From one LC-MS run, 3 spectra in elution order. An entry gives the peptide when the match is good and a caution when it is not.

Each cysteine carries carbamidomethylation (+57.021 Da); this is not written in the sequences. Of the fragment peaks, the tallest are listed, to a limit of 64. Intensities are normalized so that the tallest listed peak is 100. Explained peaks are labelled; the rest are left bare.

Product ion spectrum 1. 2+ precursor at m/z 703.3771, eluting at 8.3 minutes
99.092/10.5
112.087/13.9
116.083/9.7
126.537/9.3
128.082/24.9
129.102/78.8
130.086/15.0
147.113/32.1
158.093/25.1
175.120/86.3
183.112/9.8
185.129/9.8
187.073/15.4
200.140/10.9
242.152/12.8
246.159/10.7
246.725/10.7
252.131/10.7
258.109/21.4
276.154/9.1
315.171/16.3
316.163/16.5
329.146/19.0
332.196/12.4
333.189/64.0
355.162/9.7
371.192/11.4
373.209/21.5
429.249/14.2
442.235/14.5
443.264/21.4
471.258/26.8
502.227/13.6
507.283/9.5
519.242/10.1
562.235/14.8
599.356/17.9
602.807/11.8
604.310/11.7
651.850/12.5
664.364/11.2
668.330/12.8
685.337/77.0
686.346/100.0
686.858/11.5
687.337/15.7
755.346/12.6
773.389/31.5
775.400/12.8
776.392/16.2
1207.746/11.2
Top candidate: none found

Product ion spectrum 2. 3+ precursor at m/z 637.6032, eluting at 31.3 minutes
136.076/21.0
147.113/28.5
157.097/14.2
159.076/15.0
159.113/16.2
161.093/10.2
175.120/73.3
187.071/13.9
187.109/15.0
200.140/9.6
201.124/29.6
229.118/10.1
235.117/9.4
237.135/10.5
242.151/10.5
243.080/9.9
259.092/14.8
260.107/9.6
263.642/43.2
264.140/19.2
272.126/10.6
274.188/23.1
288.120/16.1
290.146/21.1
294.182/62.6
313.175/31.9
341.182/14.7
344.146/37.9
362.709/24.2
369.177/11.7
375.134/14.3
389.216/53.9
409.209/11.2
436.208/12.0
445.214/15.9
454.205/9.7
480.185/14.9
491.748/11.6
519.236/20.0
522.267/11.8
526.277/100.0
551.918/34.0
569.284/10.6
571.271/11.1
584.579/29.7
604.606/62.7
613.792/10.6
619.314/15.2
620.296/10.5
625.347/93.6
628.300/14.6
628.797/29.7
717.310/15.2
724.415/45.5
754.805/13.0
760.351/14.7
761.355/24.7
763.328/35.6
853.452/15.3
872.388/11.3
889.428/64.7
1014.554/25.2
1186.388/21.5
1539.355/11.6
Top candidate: no peptide assigned

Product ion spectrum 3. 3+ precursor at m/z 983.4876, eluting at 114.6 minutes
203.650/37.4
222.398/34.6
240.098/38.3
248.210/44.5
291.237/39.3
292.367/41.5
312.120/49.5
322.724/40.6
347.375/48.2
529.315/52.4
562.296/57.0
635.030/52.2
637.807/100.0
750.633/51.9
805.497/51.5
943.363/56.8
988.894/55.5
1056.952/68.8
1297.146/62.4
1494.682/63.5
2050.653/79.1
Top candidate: no peptide assigned

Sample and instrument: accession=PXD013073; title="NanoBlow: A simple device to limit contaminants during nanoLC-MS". Organism of origin: Mus musculus. Sample conditions: material: brain tryptic digest; dose: 100 ng peptide injected. Proteins were subjected to digestion with trypsin. The instrument was Q Exactive, and the fragmentation method was HCD.